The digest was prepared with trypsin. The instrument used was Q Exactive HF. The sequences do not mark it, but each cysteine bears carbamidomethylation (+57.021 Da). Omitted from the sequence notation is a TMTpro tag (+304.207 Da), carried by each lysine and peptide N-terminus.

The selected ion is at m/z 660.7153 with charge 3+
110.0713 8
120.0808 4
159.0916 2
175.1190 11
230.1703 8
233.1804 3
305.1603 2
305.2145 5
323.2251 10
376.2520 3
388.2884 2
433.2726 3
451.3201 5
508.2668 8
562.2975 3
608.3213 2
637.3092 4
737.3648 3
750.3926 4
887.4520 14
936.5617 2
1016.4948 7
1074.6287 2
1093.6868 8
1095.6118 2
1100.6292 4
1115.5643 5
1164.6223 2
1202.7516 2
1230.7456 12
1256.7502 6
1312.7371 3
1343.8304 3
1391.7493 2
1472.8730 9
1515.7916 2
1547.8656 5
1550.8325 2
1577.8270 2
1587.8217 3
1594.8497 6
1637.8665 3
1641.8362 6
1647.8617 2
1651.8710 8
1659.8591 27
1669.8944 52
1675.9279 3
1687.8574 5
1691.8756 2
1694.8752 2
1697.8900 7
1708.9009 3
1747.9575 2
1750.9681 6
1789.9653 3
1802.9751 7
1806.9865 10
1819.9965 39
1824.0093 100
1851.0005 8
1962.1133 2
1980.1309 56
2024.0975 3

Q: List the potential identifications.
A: QKVEHIEWFR (very high)

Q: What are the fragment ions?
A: 110.0713 -> imm. H | 120.0808 -> imm. F | 159.0916 -> imm. W | 175.1190 -> y(1) | 305.1603 -> y(2)-NH3 | 305.2145 -> tag ion | 433.2726 -> b(1) | 508.2668 -> y(3) | 637.3092 -> y(4) | 750.3926 -> y(5) | 887.4520 -> y(6) | 1016.4948 -> y(7) | 1093.6868 -> b(4) | 1115.5643 -> y(8) | 1202.7516 -> a(5) | 1230.7456 -> b(5) | 1343.8304 -> b(6) | 1472.8730 -> b(7) | 1547.8656 -> y(9) | 1980.1309 -> precursor

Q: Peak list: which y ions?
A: y1, y3, y4, y5, y6, y7, y8 and y9.

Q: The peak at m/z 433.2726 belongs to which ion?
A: m/z 433.2726 is identified as b(1), representing the first residue (Q), charge 1+.

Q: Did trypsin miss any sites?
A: Missed cleavages: 1; C-terminal to K2.